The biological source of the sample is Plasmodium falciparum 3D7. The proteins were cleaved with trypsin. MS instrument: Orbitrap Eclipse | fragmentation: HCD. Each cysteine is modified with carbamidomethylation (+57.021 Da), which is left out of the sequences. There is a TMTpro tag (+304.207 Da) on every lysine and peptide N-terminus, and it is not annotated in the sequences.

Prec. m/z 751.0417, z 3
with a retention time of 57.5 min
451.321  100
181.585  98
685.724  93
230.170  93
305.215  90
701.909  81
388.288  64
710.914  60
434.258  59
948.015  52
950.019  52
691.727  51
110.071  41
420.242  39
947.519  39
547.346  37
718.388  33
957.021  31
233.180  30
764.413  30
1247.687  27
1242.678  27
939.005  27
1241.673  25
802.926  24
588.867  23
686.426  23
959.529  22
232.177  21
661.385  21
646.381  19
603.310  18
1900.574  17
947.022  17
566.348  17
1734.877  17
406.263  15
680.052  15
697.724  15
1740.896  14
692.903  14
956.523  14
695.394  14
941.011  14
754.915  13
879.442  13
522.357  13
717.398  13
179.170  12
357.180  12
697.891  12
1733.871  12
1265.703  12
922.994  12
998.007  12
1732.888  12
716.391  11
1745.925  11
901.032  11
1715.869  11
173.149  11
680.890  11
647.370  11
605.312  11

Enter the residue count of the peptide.
The peptide is 10 residues long.

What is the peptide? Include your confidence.
- EINKT[+79.9663]DS[+79.9663]EDK - very strong

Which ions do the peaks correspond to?
y1 at 451.321 | cleaved tag at 305.215 | b1 at 434.258 | b2 at 547.346 | precursor-H3PO4(3+) at 718.388 | y4-H3PO4 at 764.413 | b5-H3PO4(2+) at 588.867 | b3 at 661.385 | b6-H3PO4(2+) at 646.381 | y2 at 566.348 | a1 at 406.263 | y3 at 695.394 | y5-H3PO4 at 879.442

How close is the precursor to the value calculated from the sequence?
The theoretical m/z is 751.0407, which gives an error of +1.3 ppm.